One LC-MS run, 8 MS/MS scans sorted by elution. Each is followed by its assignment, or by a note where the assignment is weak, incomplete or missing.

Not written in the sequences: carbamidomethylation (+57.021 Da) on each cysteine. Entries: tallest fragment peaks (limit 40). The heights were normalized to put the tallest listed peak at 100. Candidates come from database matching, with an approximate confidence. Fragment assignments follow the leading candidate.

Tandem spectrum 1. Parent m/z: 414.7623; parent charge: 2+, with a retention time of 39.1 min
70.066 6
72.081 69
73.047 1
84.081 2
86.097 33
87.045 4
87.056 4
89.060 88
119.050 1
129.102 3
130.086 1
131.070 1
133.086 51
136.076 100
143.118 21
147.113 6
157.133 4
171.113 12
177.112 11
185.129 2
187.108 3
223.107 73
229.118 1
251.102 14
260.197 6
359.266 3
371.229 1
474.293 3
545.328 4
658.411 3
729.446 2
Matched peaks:
* 147.11 = y1 +K
* 260.20 = y2 +L
* 359.27 = y3 +V
* 474.29 = y4 +N[Deamidated]
* 545.33 = y5 +A
* 658.41 = y6 +I
* 729.45 = y7 +A
* 171.11 = b2 +VA
* 129.10 = y1-H2O
* 130.09 = y1-NH3
* 143.12 = a2
* 72.08 = imm V
* 84.08 = imm K-NH3
* 86.10 = imm L/I
Match: VAIAN[Deamidated]VLK
Probability: 99%
PTMs: deamidation on N5
Elemental formula: C38H69N9O11
Precursor mass error: -1.9 ppm
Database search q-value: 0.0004
Taxon: Escherichia coli
Precursor neutral mass: 827.510 Da
Residues whose order the peaks leave open: none

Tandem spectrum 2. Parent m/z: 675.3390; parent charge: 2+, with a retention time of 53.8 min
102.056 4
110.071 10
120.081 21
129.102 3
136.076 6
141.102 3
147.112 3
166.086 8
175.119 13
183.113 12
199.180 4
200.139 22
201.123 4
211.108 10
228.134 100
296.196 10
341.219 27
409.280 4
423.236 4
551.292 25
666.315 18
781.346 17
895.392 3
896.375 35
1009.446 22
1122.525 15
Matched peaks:
* 175.12 = y1 +R
* 423.24 = y3 +FT
* 551.29 = y4 +Q
* 666.32 = y5 +N[Deamidated]
* 781.35 = y6 +D
* 896.38 = y7 +D
* 1009.45 = y8 +L
* 1122.53 = y9 +L
* 228.13 = b2 +IN
* 341.22 = b3 +L
* 211.11 = b2-NH3
* 200.14 = a2
* 120.08 = imm F
Match: INLLDDN[Deamidated]QFTR
Probability: 98%
PTMs: deamidation on N7
Elemental formula: C58H92N16O21
Precursor mass error: +0.9 ppm
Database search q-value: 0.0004
Taxon: Escherichia coli
Precursor neutral mass: 1348.663 Da
Residues whose order the peaks leave open: I1-N2, F9-T10

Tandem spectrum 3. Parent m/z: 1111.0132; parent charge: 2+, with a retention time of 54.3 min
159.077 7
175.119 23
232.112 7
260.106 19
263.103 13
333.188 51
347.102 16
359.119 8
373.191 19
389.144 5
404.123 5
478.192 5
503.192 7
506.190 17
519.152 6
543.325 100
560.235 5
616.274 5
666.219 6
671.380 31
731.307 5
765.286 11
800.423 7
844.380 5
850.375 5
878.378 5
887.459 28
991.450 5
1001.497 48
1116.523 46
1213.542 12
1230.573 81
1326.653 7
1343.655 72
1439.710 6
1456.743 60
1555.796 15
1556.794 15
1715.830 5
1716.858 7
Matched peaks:
* 175.12 = y1 +R
* 333.19 = y3 +GT
* 543.33 = y5 +PI
* 671.38 = y6 +Q
* 800.42 = y7 +E
* 887.46 = y8 +S
* 1001.50 = y9 +N
* 1116.52 = y10 +N[Deamidated]
* 1230.57 = y11 +N
* 1343.66 = y12 +L
* 1456.74 = y13 +L
* 1555.80 = y14 +V
* 1715.83 = y15 +C
* 263.10 = b2 +FD
* 506.19 = b5 +GN[Deamidated]A
* 666.22 = b6 +C
* 765.29 = b7 +V
* 878.38 = b8 +L
* 991.45 = b9 +L
* 1213.54 = y11-NH3
* 1326.65 = y12-NH3
* 1439.71 = y13-NH3
* 478.19 = a5
* 850.38 = a8
* 159.08 = int(GT)
* 232.11 = int(CV-CO)
* 260.11 = int(CV)
* 347.10 = int(N[Deamidated]AC)
* 359.12 = int(DGN[Deamidated]A)
* 373.19 = int(CVL)
* 404.12 = int(GN[Deamidated]AC)
* 1556.79 = y14 M+1
Match: FDGN[Deamidated]ACVLLNN[Deamidated]NSEQPIGTR
Probability: 95%
PTMs: deamidation on N4 and deamidation on N11
Elemental formula: C92H145N27O35S
Precursor mass error: +0.1 ppm
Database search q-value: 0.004
Taxon: Escherichia coli
Precursor neutral mass: 2220.012 Da
Residues whose order the peaks leave open: F1-D2, G3-A5, P16-I17, G18-T19

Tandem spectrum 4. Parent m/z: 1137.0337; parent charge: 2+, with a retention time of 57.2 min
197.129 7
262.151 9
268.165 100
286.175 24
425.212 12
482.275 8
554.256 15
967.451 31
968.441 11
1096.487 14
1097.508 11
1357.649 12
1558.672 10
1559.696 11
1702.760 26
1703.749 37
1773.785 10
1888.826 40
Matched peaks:
* 262.15 = y2 +SR
* 425.21 = y3 +Y
* 554.26 = y4 +E
* 967.45 = y8
* 1096.49 = y9 +E
* 1702.76 = y15
* 1773.79 = y16 +A
* 1888.83 = y17 +N[Deamidated]
* 286.18 = b3 +ATI
* 268.17 = b3-H2O
* 1703.75 = y15 M+1
Match: ATIVN[Deamidated]AGSSDFLEGEQVEYSR
Probability: 35%
Other possibilities: ATIVNAGSSDFLEGEQ[Deamidated]VEYSR 5%
The fragments leave the site open.
Precursor neutral mass: 2272.053 Da

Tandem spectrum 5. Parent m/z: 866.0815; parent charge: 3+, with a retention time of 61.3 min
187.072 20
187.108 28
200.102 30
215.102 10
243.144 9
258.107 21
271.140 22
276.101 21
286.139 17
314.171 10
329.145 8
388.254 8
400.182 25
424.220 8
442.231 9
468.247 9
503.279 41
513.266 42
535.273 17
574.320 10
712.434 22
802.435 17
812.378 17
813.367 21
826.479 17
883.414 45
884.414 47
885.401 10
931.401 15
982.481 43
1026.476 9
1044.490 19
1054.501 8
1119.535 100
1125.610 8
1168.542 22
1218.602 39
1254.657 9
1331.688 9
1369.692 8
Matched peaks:
* 535.27 = y5
* 812.38 = y7 +YN
* 883.41 = y8 +A
* 982.48 = y9 +V
* 1168.54 = y11 +N[Deamidated]A
* 187.11 = b2 +SV
* 931.40 = b9
* 1044.49 = b10 +L
* 1026.48 = b10-H2O
* 258.11 = int(AN[Deamidated]A)
* 286.14 = int(VAN[Deamidated])
* 314.17 = int(VVD)
* 884.41 = y8 M+1
Match: SVAN[Deamidated]SQDIDLVVDAN[Deamidated]AVAYNSSDVK
Probability: 75%
Other possibilities: SVANSQ[Deamidated]DIDLVVDAN[Deamidated]AVAYNSSDVK 10%
The fragments leave the site open.
Taxon: Escherichia coli
Precursor neutral mass: 2595.223 Da

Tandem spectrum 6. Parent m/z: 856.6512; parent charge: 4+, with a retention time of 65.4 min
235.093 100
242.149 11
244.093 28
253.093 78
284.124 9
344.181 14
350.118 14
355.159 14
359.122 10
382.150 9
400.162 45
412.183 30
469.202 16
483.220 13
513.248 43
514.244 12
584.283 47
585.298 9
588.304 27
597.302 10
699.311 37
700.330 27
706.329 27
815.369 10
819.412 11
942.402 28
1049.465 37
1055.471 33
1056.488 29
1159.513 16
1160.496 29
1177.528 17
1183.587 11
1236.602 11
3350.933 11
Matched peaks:
* 235.09 = y2 +SE
* 350.12 = y3 +D
* 706.33 = y6 +KDI
* 819.41 = y7 +L
* 1049.47 = y9 +DD
* 1177.53 = y10 +Q
* 253.09 = b2 +HD
* 400.16 = b3 +F
* 513.25 = b4 +I
* 584.28 = b5 +A
* 699.31 = b6 +N[Deamidated]
* 942.40 = b9 +GGE
* 1055.47 = b10 +L
* 1183.59 = b11 +K
* 1159.51 = y10-H2O
* 1160.50 = y10-NH3
* 382.15 = b3-H2O
* 242.15 = int(IQ)
* 244.09 = int(QD)
* 355.16 = int(PQE)
* 359.12 = int(QDD)
Match: HDFIAN[Deamidated]GGELKPQEN[Deamidated]PNAQAIQDDLKDIDSE
Probability: 40%
Other possibilities: HDFIAN[Deamidated]GGELKPQENPN[Deamidated]AQAIQDDLKDIDSE 40%; HDFIAN[Deamidated]GGELKPQENPNAQ[Deamidated]AIQDDLKDIDSE 5%
The fragments leave the site open.
Taxon: Escherichia coli
Precursor neutral mass: 3422.576 Da

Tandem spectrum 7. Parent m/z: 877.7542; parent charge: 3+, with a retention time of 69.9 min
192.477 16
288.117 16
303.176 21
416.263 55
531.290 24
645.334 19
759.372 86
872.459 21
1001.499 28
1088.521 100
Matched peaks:
* 303.18 = y2 +QR
* 416.26 = y3 +L
* 531.29 = y4 +N[Deamidated]
* 645.33 = y5 +N
* 759.37 = y6 +N
* 872.46 = y7 +I
* 1001.50 = y8 +E
* 1088.52 = y9 +S
* 288.12 = int(TEG)
Match: N[Deamidated]ANDGISVAQTTEGALSEINNN[Deamidated]LQR
Probability: 60%
Other possibilities: NAN[Deamidated]DGISVAQTTEGALSEINNN[Deamidated]LQR 20%
The fragments leave the site open.
Precursor neutral mass: 2630.241 Da

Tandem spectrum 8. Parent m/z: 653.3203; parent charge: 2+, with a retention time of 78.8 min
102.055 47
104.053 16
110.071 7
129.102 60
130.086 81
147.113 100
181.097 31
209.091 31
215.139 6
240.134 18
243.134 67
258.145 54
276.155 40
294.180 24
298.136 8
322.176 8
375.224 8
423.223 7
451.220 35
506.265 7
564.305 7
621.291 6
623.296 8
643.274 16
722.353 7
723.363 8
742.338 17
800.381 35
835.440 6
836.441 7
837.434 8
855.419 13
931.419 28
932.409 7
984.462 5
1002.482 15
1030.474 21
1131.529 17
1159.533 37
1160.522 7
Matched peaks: -
Match: no confident match
Precursor neutral mass: 1304.626 Da

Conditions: This one is from Escherichia coli. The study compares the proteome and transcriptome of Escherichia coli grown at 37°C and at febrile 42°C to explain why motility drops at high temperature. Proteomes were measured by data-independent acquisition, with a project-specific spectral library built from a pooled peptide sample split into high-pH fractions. Sample conditions: run type: fraction series; material: cells; pool: peptides of all growth temperatures (37°C and 42°C); extract: high pH reversed-phase peptide fraction. The protein sample was treated with trypsin for digestion. Mass spectrometer: Q Exactive.